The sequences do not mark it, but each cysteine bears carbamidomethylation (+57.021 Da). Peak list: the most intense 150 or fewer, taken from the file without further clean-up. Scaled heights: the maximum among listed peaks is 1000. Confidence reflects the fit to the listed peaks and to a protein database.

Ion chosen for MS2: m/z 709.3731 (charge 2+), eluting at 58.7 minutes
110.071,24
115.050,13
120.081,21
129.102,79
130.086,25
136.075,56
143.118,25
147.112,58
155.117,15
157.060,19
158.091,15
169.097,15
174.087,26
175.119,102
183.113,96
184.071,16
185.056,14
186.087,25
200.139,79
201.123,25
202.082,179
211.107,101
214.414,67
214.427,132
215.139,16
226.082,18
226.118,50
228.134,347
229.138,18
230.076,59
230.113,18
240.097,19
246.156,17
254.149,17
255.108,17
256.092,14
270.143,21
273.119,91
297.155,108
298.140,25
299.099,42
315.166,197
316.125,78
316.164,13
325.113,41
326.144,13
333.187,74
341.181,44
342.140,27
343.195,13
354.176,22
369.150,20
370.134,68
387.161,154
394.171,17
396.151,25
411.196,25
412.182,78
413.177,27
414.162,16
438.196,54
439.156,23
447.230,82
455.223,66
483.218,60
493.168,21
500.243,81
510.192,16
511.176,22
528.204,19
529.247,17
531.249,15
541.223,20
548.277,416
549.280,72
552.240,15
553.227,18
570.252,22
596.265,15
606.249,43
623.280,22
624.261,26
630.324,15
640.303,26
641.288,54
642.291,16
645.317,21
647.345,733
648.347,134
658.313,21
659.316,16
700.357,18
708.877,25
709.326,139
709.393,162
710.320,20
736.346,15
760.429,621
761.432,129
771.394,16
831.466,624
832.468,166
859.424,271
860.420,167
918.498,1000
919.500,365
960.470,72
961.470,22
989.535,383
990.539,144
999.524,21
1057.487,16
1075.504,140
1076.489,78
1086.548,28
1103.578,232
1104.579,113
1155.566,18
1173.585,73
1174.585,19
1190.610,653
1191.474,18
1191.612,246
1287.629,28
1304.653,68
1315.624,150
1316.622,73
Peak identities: y1 (175.119), y2 (246.156), y3 (333.187), y4 (447.230), y5 (548.277), y6 (647.345), y7 (760.429), y8 (831.466), y9 (918.498), y10 (989.535), y11 (1103.578), y12 (1190.610), y13 (1304.653), b2 (228.134), b3 (315.166), b5 (500.243), b7 (658.313), b8 (771.394), y1-NH3 (158.091), y3-NH3 (316.164), y5-NH3 (531.249), y6-NH3 (630.324), y11-NH3 (1086.548), y12-NH3 (1173.585), y13-NH3 (1287.629), b2-NH3 (211.107), b3-H2O (297.155), b3-NH3 (298.140), b4-H2O (411.196), b4-NH3 (412.182), b5-NH3 (483.218), b6-NH3 (570.252), b7-H2O (640.303), b7-NH3 (641.288), b12-NH3 (1155.566), a2 (200.139), int(NS-CO) (174.087), int(VT-H2O) (183.113), int(NS-H2O) (184.071), int(NA) (186.087), int(VT) (201.123), int(NS) (202.082), int(ASA) (230.113), int(SNA-H2O) (255.108), int(SNA) (273.119), int(NSN) (316.125), int(ASAI) (343.195), int(NSNA) (387.161), b2 isotope (229.138), y5 isotope (549.280), b7-NH3 isotope (642.291), y6 isotope (648.347), b7 isotope (659.316), y7 isotope (761.432), y8 isotope (832.468), y9 isotope (919.500), y10 isotope (990.539), y11 isotope (1104.579), y12-NH3 isotope (1174.585), y12 isotope (1191.612)
Proposed peptide: INSNASAIVTNSAR
How sure: very high, 99%
Theoretical neutral mass: 1416.7321 Da
Precursor mass error: -0.3 ppm
Intensity explained: 74%
Backbone bonds with an ion: 13 of 13

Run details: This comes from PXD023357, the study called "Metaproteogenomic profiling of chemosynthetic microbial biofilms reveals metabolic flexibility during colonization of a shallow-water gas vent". Sample conditions: organism: microbial mat metagenome (Epsilon- and Gammaproteobacteria); material: filamentous microbial biofilm; setting: shallow-water marine gas vent, about 3 m depth; extract: total protein, Laemmli buffer and urea, in-gel trypsin digest; method: label-free nanoLC-MS/MS, C18, Q Exactive HF, data-dependent acquisition. Cleaved with trypsin.